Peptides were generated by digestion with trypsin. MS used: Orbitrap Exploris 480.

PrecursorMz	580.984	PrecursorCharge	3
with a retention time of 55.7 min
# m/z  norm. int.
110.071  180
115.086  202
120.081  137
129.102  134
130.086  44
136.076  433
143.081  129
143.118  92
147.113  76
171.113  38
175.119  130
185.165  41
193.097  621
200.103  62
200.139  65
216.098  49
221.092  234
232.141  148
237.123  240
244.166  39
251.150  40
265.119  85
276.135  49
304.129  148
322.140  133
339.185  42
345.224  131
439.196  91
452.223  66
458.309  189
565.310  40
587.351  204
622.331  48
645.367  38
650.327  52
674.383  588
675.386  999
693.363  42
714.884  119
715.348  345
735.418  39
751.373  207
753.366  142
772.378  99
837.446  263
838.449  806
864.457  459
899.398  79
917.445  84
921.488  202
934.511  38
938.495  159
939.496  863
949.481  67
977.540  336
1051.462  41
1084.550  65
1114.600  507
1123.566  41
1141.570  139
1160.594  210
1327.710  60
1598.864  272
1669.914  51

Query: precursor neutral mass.
1739.930 Da, where the mass equals 3 times (m/z − 1.00728).

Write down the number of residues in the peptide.
Peptide length = 16 residues.

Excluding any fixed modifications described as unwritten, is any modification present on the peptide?
No modifications to list.

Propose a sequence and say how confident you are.
#1 AAGITNVHIITYTNPR, 0.99

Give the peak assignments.
  175.119 y1
  650.327 y5
  751.373 y6
  864.457 y7
  977.540 y8
  1114.600 y9
  1327.710 y11
  714.884 y12^2
  1598.864 y14
  1669.914 y15
  143.081 b2
  200.103 b3
  115.086 a2
  452.223 int TNVH
  110.071 Imm-H
  136.076 Imm-Y

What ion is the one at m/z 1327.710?
The signal at m/z 1327.710 is annotated y11: the last 11 residues (NVHIITYTNPR), charge 1+.